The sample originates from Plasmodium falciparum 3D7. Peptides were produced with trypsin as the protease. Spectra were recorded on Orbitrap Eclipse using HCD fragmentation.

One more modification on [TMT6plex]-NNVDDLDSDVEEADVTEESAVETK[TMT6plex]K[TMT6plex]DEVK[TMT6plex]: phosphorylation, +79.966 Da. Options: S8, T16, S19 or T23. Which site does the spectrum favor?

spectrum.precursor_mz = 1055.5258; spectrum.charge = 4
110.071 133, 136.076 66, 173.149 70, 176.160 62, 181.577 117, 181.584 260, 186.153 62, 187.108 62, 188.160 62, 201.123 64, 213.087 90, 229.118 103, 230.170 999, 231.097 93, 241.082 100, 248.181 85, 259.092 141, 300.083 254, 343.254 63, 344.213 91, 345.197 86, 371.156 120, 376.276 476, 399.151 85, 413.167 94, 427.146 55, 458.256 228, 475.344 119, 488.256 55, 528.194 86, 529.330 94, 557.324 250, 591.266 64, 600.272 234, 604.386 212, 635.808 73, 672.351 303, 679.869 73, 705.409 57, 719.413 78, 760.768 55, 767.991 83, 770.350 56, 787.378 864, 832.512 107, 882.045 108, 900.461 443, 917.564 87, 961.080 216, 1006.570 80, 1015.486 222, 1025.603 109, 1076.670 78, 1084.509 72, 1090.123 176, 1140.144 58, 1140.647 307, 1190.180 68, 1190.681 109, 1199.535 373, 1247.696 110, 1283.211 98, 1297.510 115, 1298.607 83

Evidence: y14^2+ at 1140.647, y16^2+ at 1247.696 and b9 at 1297.510. Fits S8. Does not fit T16. Looking at y11^2+ at 961.080, y13^2+ at 1090.123 and y14^2+ at 1140.647, the match is with S8, not with S19. When tested against y11^2+ at 961.080, y13^2+ at 1090.123 and y14^2+ at 1140.647, the placement at S8 holds and the placement at T23 does not. [TMT6plex]-NNVDDLDS[Phospho]DVEEADVTEESAVETK[TMT6plex]K[TMT6plex]DEVK[TMT6plex], modified at S8.

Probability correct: 0.99
What each peak is: 201.123: internal VT | 213.087: internal TE-18 | 229.118: internal DL | 230.170: tag ion | 231.097: internal TE | 241.082: internal EE-18 | 259.092: internal EE | 344.213: b1 | 376.276: y1 | 458.256: b2 | 475.344: y2 | 529.330: a3 | 557.324: b3 | 604.386: y3 | 672.351: b4 | 719.413: y4 | 760.768: y14^3+ | 767.991: y7^2+ | 770.350: b5-17 | 787.378: b5 | 832.512: y8^2+ | 882.045: y9^2+ | 900.461: b6 | 917.564: y10^2+ | 961.080: y11^2+ | 1015.486: b7 | 1025.603: y12^2+ | 1076.670: y5 | 1084.509: b8-98 | 1090.123: y13^2+ | 1140.647: y14^2+ | 1190.180: y15^2+ | 1190.681: y15^2+ iso1 | 1199.535: b9-98 | 1247.696: y16^2+ | 1283.211: y17^2+ | 1297.510: b9 | 1298.607: b10-98